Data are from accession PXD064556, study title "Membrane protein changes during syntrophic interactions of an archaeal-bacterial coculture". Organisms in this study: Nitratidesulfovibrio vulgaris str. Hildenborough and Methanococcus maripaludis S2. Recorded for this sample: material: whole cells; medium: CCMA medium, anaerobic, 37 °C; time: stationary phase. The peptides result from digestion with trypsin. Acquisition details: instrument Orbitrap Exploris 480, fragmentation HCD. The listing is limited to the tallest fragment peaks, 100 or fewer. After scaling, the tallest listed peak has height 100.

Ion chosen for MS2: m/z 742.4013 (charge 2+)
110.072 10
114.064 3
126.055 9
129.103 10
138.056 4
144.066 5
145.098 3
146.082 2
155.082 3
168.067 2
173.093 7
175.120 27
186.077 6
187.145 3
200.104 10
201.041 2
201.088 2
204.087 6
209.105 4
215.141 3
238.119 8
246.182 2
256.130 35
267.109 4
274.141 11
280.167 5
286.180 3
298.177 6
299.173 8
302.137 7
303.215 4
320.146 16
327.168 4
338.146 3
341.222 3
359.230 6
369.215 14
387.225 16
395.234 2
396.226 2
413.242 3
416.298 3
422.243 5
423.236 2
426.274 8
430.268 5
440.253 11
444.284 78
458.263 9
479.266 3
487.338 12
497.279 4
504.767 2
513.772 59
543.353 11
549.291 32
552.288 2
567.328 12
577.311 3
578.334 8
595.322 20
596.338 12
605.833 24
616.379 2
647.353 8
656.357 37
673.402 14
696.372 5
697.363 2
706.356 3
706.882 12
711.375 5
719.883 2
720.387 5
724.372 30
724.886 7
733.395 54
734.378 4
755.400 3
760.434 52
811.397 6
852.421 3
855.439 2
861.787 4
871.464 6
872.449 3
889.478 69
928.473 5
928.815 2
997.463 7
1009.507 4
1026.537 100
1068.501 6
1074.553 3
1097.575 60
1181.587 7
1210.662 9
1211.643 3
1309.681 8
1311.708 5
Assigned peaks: Imm-H 110.072, a(2) 145.098, b(2)-H2O 155.082, b(2) 173.093, y(1) 175.120, internal TL-CO 187.145, internal EA 201.088, internal AH 209.105, internal TL 215.141, b(3)-H2O 256.130, internal HE 267.109, b(3) 274.141, internal TLA 286.180, y(2) 303.215, internal AHE 338.146, a(4) 359.230, b(4)-H2O 369.215, b(4) 387.225, y(3) 416.298, internal TLAH 423.236, a(5) 430.268, b(5)-H2O 440.253, b(5) 458.263, y(4) 487.338, y(9)-H2O++ 504.767, y(9)++ 513.772, y(10)++ 549.291, a(6) 567.328, b(6)-H2O 577.311, b(6) 595.322, y(11)++ 605.833, y(5) 616.379, y(12)-H2O++ 647.353, y(12)++ 656.357, y(6) 673.402, a(7) 696.372, b(7)-H2O 706.356, y(13)++ 706.882, b(7) 724.372, precursor-H2O++ 733.395, y(7) 760.434, b(8) 811.397, y(8)-H2O 871.464, y(8)-NH3 872.449, y(8) 889.478, b(10) 997.463, y(9)-NH3 1009.507, y(9) 1026.537, b(11) 1068.501, y(10) 1097.575, b(12) 1181.587, y(11) 1210.662, b(13) 1309.681, y(12) 1311.708
Candidate sequences:
1. ATTLAHESGEALKR (secure)
Modified residues: none
Chemical formula: C62H106N20O22
Explained intensity: 74%
Protein: Methyl-accepting chemotaxis protein (DVU_3082, Q726M4)
Location: 497-510
Species: Nitratidesulfovibrio vulgaris